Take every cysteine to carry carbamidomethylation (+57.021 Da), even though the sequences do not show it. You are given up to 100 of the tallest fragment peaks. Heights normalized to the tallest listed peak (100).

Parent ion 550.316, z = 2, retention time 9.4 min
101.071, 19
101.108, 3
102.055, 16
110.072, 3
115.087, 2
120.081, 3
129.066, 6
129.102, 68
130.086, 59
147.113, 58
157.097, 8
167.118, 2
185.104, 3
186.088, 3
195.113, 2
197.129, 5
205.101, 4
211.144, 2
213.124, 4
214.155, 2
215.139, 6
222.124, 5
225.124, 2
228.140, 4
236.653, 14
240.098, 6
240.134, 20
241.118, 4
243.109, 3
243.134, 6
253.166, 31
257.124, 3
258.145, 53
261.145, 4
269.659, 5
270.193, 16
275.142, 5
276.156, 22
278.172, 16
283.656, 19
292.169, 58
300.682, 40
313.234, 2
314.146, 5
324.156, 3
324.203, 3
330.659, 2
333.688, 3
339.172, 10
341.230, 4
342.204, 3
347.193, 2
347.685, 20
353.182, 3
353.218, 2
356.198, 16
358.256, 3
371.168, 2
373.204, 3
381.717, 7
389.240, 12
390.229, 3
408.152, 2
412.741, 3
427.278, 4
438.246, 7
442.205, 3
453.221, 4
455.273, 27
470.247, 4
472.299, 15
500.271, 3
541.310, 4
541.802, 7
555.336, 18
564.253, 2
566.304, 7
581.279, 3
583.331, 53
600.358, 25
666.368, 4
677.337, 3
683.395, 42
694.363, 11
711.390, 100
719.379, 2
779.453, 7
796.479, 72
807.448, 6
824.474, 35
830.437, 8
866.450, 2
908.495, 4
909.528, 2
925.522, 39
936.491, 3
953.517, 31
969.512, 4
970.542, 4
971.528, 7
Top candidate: IRANQQLEK [near certain, 99%]
Modified residues: none
Theoretical neutral mass: 1098.6146 Da
Matched intensity: 77%
Backbone bonds with an ion: 7 of 8
Species: Mus musculus
Order not shown by the fragments: I1-R2
What each peak is: 711.39: b_6; 796.48: a_7; 129.10: y_1-H2O; 130.09: y_1-NH3; 292.17: b_5^2; 147.11: y_1; 583.33: b_5; 258.15: y_2-H2O; 683.40: a_6; 925.52: a_8; 824.47: b_7; 253.17: b_2-NH3; 953.52: b_8; 455.27: b_4; 276.16: y_2; 347.69: b_6-NH3^2; 101.07: immonium Q; 283.66: b_5-NH3^2; 555.34: a_5; 270.19: b_2; 102.06: immonium E; 356.20: b_6^2; 389.24: y_3; 694.36: b_6-NH3; 830.44: y_7; 566.30: b_5-NH3; 438.25: b_4-NH3; 541.80: precursor-NH3^2; 807.45: b_7-NH3; 215.14: internal LE-CO; 243.13: internal LE; 314.15: internal ANQ; 228.14: b_4^2; 969.51: y_8-NH3; 341.23: b_3; 427.28: a_4; 541.31: precursor-H2O^2; 470.25: internal RANQ; 324.20: b_3-NH3; 936.49: b_8-NH3; 257.12: internal QQ; 500.27: y_4-NH3; 243.11: internal NQ; 186.09: internal AN; 412.74: b_7^2; 101.11: immonium K; 442.21: internal ANQQ; 371.17: internal NQQ; 225.12: internal LE-H2O; 347.19: b_6-H2O^2; 313.23: a_3

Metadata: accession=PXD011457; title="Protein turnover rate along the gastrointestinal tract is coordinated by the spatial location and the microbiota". The biological material was derived from Mus musculus. Experimental condition: fraction: SAX fraction pH 11. The enzyme used for digestion was trypsin. Acquired with HCD fragmentation.